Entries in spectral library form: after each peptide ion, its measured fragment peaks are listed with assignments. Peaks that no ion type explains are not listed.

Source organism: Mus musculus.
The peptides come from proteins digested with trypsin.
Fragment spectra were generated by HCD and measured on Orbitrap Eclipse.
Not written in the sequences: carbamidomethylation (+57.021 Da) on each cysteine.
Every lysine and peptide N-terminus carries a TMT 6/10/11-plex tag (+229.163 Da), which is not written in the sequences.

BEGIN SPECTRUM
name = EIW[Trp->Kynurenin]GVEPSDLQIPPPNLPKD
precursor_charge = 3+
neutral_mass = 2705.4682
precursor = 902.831
m/z | Abund | Ion
---: | ---: | ---:
230.170 | 999 | tag ion
282.108 | 64 | int. PSD-18
300.119 | 190 | int. PSD
309.156 | 84 | int. PPN
331.218 | 384 | a1
359.213 | 737 | b1
444.302 | 55 | a2
472.297 | 96 | b2
491.300 | 58 | y2
505.298 | 240 | y7^2
553.824 | 59 | y8^2
588.356 | 389 | y3
662.370 | 78 | b3
701.440 | 68 | y4
719.390 | 177 | b4
790.465 | 90 | a5
818.461 | 166 | b5
912.535 | 185 | y6
947.504 | 291 | b6
1009.588 | 143 | y7
1106.641 | 143 | y8
1246.617 | 73 | b9
END SPECTRUM
Est. probability: 90%

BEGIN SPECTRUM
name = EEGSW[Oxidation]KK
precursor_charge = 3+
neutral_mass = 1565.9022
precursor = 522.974
m/z | Abund | Ion
---: | ---: | ---:
230.170 | 999 | tag ion
331.218 | 116 | a1
359.213 | 156 | b1
376.276 | 291 | y1
460.260 | 68 | a2
488.255 | 115 | b2
540.334 | 100 | y5^2
545.277 | 65 | b3
604.314 | 48 | a4
604.855 | 109 | y6^2
632.309 | 109 | b4
806.387 | 38 | a5
834.383 | 61 | b5
END SPECTRUM
Est. probability: 90%

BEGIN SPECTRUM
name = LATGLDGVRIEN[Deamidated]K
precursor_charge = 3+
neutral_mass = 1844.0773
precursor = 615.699
m/z | Abund | Ion
---: | ---: | ---:
230.170 | 999 | tag ion
315.259 | 160 | a1
343.254 | 242 | b1
376.275 | 881 | y1
386.296 | 62 | a2
414.291 | 186 | b2
491.302 | 204 | y2
515.339 | 65 | b3
523.313 | 345 | y7^2
523.814 | 357 | y7^2+i
572.360 | 182 | b4
620.344 | 166 | y3
685.443 | 76 | b5
733.428 | 83 | y4
735.411 | 102 | b12^2
751.921 | 53 | y12^2
752.422 | 82 | y12^2+i
800.470 | 286 | b6
857.491 | 146 | b7
END SPECTRUM
Est. probability: 99%

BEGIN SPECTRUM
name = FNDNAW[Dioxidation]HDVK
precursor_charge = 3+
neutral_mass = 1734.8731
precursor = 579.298
m/z | Abund | Ion
---: | ---: | ---:
110.071 | 729 | immonium H
120.081 | 139 | immonium F
230.170 | 999 | tag ion
253.093 | 161 | int. HD
349.244 | 86 | a1
356.136 | 45 | int. W[Dioxidation]H
364.219 | 97 | y4^2
376.276 | 660 | y1
377.239 | 212 | b1
475.344 | 688 | y2
491.282 | 176 | b2
590.372 | 625 | y3
606.309 | 745 | b3
631.276 | 73 | b8^2
692.357 | 55 | a4
703.325 | 47 | b4-17
720.352 | 427 | b4
727.431 | 176 | y4
763.394 | 149 | a5
791.390 | 293 | b5
981.463 | 170 | a6
1009.458 | 208 | b6
END SPECTRUM
Est. probability: 90%